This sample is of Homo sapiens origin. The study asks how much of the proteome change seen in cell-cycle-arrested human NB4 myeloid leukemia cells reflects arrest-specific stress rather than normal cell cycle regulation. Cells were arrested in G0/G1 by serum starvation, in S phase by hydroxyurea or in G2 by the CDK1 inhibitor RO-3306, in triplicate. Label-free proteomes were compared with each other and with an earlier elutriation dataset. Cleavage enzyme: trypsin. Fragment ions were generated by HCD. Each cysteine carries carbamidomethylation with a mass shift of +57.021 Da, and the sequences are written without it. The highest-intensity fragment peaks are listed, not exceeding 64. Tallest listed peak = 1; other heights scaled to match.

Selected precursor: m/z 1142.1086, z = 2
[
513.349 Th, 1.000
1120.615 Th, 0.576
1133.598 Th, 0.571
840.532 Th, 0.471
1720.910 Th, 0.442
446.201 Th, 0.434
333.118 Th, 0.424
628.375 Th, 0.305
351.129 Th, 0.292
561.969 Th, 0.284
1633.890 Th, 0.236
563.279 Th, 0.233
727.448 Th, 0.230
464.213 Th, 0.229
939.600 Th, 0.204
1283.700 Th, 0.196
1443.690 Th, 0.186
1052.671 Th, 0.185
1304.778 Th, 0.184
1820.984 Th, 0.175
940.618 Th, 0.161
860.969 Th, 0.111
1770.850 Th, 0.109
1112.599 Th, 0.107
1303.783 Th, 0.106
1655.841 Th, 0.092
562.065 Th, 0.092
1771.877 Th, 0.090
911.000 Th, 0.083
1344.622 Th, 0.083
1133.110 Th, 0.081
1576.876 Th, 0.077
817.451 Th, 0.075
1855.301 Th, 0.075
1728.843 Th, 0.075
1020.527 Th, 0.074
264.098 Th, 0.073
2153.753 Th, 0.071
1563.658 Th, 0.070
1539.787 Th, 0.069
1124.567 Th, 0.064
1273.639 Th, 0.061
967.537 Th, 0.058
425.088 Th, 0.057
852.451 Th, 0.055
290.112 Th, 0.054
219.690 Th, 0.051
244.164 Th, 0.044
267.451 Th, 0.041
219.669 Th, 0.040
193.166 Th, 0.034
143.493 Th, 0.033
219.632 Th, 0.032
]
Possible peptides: {"[+43.0058]-GYSLVSGGTDNHLVLVDLRPK": "99%"}
Modified residues: carbamylation on the N-terminus
Monoisotopic mass: 2282.2019 Da
Mass error: +0.3 ppm
Matched intensity: 69%
Backbone bonds with an ion: 14 of 20
Protein match: Serine hydroxymethyltransferase, mitochondrial (SHMT2, P34897)
Position in protein: 369-389
Residues the ladder does not order: G1-Y2, G8-D10, N11-H12, L18-R19, P20-K21
Identified fragments:
244.164,y2
264.098,b2
333.118,b3-H2O
351.129,b3
446.201,b4-H2O
464.213,b4
513.349,y4
563.279,b5
628.375,y5
727.448,y6
817.451,y15++
840.532,y7
852.451,y16-NH3++
860.969,y16++
939.600,y8
1020.527,b19++
1052.671,y9
1133.110,parent-H2O++
1133.598,parent-NH3++
1303.783,y11
1344.622,b13
1443.690,b14
1576.876,y14
1633.890,y15
1655.841,b16
1720.910,y16
1770.850,b17